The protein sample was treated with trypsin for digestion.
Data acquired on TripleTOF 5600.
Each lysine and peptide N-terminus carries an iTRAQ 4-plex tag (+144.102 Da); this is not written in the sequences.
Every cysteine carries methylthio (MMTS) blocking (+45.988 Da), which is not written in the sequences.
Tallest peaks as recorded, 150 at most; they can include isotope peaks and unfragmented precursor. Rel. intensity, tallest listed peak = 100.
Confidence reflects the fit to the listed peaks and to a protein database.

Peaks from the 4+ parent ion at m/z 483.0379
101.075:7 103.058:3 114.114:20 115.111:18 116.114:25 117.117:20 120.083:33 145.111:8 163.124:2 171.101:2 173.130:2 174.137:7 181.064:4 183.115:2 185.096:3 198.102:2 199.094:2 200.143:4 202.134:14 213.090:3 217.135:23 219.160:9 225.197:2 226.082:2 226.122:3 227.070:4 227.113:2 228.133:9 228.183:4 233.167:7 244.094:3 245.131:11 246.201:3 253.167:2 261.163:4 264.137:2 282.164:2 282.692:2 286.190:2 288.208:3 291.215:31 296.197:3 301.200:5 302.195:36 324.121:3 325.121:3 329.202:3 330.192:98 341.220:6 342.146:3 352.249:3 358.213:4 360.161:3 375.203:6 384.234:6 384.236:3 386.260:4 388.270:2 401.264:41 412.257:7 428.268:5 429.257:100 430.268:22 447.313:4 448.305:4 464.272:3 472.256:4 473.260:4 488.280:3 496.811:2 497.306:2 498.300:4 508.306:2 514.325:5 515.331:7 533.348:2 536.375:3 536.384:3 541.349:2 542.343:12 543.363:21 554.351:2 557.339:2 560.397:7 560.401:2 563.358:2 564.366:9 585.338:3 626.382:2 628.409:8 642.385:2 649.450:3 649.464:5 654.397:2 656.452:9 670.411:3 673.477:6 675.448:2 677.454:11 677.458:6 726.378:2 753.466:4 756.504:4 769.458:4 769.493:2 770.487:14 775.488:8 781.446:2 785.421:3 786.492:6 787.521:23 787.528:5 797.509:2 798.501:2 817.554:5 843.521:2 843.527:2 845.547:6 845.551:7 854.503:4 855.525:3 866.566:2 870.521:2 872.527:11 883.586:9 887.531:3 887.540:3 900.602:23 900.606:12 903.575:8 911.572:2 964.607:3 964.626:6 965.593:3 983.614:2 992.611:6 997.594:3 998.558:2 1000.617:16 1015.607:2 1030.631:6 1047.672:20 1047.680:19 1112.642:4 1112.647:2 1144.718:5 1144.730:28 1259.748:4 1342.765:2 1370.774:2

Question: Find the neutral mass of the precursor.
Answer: 1928.122 Da, i.e. (m/z − 1.00728) × 4.

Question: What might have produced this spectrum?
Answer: GQVLQDPFLNLLRK
Match confidence: almost certain

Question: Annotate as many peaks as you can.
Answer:
reporter	114.114
reporter	115.111
reporter	116.114
reporter	117.117
immonium F	120.083
a1+	174.137
b1+	202.134
int(QV)	228.133
int(QD)	244.094
y1+	291.215
a2+	302.195
b2+	330.192
int(QVL)	341.220
int(PFL)	358.213
int(FLN)	375.203
a3+	401.264
b3+	429.257
y2+	447.313
int(PFLN)	472.256
b4+	542.343
y3-NH3+	543.363
y3+	560.397
y8-NH3++	564.366
int(PFLNL)	585.338
y4-NH3+	656.452
b5+	670.411
y4+	673.477
y5-NH3+	770.487
b6+	785.421
y5+	787.528
y13-H2O++	855.525
y6-NH3+	883.586
y6+	900.606
y7-NH3+	1030.631
y7+	1047.680
y8+	1144.730
y9+	1259.748
y10-NH3+	1370.774

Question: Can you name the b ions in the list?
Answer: b1, b2, b3, b4, b5 and b6.